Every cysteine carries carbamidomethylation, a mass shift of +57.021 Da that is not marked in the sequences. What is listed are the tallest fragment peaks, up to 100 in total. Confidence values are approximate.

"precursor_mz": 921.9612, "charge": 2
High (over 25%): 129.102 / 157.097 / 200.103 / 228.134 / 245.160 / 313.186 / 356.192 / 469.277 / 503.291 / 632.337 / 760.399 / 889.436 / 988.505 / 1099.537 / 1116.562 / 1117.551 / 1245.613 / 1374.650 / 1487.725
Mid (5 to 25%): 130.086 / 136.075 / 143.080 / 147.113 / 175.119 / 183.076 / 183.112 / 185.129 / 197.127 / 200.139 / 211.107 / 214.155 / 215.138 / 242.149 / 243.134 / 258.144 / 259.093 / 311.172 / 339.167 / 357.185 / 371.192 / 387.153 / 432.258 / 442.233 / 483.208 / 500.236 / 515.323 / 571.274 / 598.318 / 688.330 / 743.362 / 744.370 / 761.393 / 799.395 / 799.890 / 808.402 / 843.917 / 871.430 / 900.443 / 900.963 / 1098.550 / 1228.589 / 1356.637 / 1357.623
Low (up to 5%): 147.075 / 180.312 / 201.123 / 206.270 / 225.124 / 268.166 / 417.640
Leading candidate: (carb)-IAQLEEQVEQEAREK
Estimated probability: 0.99
Modifications: carbamylation on the N-terminus
Theoretical neutral mass: 1841.9119 Da
Mass error: -2.2 ppm
Intensity explained: 85%
Source protein: Myosin-11 (MYH11, P35749)
Location: 1823-1837
Order not fixed by the main ion series: R13-E14
Fragment assignments: 129.102: a1 | 130.086: y1-NH3 | 147.113: y1 | 157.097: b1 | 200.103: internal AQ | 200.139: a2 | 214.155: internal QL-CO | 215.138: internal LE-CO | 225.124: internal LE-H2O | 228.134: b2 | 242.149: internal QL | 243.134: internal LE | 258.144: y2-H2O | 259.093: internal EE | 313.186: internal AQL | 339.167: b3-NH3 | 356.192: b3 | 357.185: internal EAR | 371.192: internal QLE | 387.153: internal EEQ | 432.258: y3 | 442.233: internal AQLE | 469.277: b4 | 500.236: internal QLEE | 503.291: y4 | 598.318: b5 | 632.337: y5 | 743.362: y6-NH3 | 744.370: y12++ | 760.399: y6 | 799.395: y13-H2O++ | 799.890: y13-NH3++ | 808.402: y13++ | 843.917: y14++ | 871.430: y7-H2O | 889.436: y7 | 988.505: y8 | 1098.550: y9-H2O | 1099.537: y9-NH3 | 1116.562: y9 | 1228.589: y10-NH3 | 1245.613: y10 | 1356.637: y11-H2O | 1357.623: y11-NH3 | 1374.650: y11 | 1487.725: y12

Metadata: Sample from Homo sapiens. Experimental condition: material: lung tissue; clinical group: lung squamous cell carcinoma tumor; method: label-free LC-MS/MS, Q Exactive, basic reversed-phase fractionation; fraction: bRPLC fraction 01. Peptides were generated by digestion with trypsin. Which fragmentation method? HCD.